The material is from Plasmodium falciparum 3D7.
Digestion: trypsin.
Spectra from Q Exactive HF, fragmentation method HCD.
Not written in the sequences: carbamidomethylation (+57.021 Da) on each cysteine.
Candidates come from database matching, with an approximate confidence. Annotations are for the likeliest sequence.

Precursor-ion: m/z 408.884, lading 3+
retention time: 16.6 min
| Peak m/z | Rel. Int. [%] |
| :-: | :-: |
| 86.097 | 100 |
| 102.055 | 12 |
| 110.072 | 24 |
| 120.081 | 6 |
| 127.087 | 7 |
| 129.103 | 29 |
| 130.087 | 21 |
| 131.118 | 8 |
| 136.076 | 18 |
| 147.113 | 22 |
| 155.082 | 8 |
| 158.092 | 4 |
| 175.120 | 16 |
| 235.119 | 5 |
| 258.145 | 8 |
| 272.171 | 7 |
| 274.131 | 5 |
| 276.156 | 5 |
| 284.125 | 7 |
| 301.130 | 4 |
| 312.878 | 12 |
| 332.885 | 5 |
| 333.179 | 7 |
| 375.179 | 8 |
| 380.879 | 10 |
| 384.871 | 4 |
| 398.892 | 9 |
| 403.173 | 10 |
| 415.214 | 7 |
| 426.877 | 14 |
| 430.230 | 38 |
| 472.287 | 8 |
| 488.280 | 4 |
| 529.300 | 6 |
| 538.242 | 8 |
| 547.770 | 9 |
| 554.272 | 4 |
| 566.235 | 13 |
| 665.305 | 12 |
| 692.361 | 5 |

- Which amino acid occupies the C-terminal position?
  That is lysine (K).

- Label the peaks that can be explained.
  immonium L/I at 86.097; immonium E at 102.055; immonium H at 110.072; internal-GP-CO at 127.087; y1-H2O at 129.103; y1-NH3 at 130.087; immonium Y at 136.076; y1 at 147.113; internal-GP at 155.082; internal-PH at 235.119; y2-H2O at 258.145; y2 at 276.156; internal-PGE at 284.125; internal-HY at 301.130; y3 at 333.179; y7^2 at 415.214; y4 at 430.230; y5 at 529.300; y10-NH3^2 at 547.770; y6 at 692.361

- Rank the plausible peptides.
  IQGPHYVPGEK (confidence 0.99)

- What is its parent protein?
  Elongation factor 2 (PF3D7_1451100, Q8IKW5), residues 403 to 413.

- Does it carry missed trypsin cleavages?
  The peptide contains none.